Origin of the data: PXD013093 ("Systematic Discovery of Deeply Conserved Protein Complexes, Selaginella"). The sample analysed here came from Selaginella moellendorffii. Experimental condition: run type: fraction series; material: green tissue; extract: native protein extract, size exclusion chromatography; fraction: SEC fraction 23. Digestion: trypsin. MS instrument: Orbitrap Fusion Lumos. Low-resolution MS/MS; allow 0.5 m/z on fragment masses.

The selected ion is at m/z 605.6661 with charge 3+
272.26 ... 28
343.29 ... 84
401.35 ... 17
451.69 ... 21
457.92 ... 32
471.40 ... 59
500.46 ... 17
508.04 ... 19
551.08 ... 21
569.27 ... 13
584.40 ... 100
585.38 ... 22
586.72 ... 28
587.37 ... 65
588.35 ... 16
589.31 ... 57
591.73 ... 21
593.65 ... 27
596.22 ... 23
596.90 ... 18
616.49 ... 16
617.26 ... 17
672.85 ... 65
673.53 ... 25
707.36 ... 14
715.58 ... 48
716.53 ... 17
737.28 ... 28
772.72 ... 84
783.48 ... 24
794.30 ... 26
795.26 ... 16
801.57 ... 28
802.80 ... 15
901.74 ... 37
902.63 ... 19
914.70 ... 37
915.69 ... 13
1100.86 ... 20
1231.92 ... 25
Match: VESALSTILWMIQAPR, very high, 99%
Chemical formula: C82H135N21O23S | Calculated monoisotopic mass: 1813.9760 Da | Mass error: +0.2 ppm | Explained intensity: 79% | Source protein: BAHD family acyltransferase, clade I (BAHDa1-2, D8R5V7) | Taxon: Selaginella moellendorffii | Neutral mass: 1813.976 Da
Matched peaks:
584.40 → y5
772.72 → b14(2+)
343.29 → y3
587.37 → b6
672.85 → b12(2+)
471.40 → y4
715.58 → y6
901.74 → y7
914.70 → b9
457.92 → b9(2+)
801.57 → b8
737.28 → b13(2+)
272.26 → y2
794.30 → y14(2+)
1231.92 → b11
783.48 → b8-18
585.38 → y5 isotope
451.69 → y7(2+)
551.08 → b10(2+)
1100.86 → b10
902.63 → y7 isotope
508.04 → y8(2+)
500.46 → b5
401.35 → b8(2+)
716.53 → y6 isotope
588.35 → b6 isotope
616.49 → b11(2+)
569.27 → b6-18
915.69 → b9 isotope